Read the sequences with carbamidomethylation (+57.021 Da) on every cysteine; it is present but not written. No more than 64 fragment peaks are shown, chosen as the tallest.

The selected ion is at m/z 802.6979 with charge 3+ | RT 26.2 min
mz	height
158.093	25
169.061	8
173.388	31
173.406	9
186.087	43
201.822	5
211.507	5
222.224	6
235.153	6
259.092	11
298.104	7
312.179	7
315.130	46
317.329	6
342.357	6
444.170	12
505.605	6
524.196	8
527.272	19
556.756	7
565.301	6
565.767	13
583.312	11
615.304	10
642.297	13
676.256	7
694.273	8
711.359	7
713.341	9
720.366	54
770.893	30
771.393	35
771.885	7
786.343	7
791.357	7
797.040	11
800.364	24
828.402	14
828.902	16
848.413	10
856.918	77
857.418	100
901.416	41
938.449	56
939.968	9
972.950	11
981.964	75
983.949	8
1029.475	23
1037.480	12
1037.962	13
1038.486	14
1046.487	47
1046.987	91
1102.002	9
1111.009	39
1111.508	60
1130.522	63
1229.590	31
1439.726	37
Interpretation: NAEQ[Deamidated]SYGDTPIVTQTSADSQHR
Est. probability: 0.99
Modified residues: deamidation on Q4 | Formula: C98H152N30O41 | Error: -0.5 ppm | Explained intensity: 88% | Backbone bonds with an ion: 17 of 21 | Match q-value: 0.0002 | Protein match: Long-chain-fatty-acid--CoA ligase (FEAC_00250, A0A0D8FY06) | Location: 14-35 | Taxon: Ferrimicrobium acidiphilum | Order not shown by the fragments: N1-A2, P10-I11, S19-Q20, H21-R22
Assignments: a2 at 158.093; b2-NH3 at 169.061; b2 at 186.087; int EQ[Deamidated] at 259.092; b3-NH3 at 298.104; y2 at 312.179; b3 at 315.130; b4 at 444.170; y4 at 527.272; y10-H2O++ at 556.756; y10++ at 565.767; y11++ at 615.304; y5 at 642.297; b6-H2O at 676.256; b6 at 694.273; y13-H2O++ at 711.359; y6 at 713.341; y13++ at 720.366; y14++ at 770.893; y14++ M+1 at 771.393; y7 at 800.364; y15++ at 828.402; y15++ M+1 at 828.902; y16-NH3++ at 848.413; y16++ at 856.918; y16++ M+1 at 857.418; y8 at 901.416; y17++ at 938.449; y18-H2O++ at 972.950; y18++ at 981.964; y9 at 1029.475; y19-H2O++ at 1037.480; y19-NH3++ at 1037.962; y19++ at 1046.487; y19++ M+1 at 1046.987; y20-H2O++ at 1102.002; y20++ at 1111.009; y20++ M+1 at 1111.508; y10 at 1130.522; y11 at 1229.590; y13 at 1439.726

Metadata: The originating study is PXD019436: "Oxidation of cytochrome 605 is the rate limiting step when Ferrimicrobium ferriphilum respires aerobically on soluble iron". The sample comes from Ferrimicrobium acidiphilum DSM 19497. Sample details: run type: fraction series; strain: DSM 19497; material: cells; fraction: basic reverse phase fraction 03. Cleavage enzyme: trypsin. For these measurements the instrument was Orbitrap Fusion and fragmentation was done by HCD.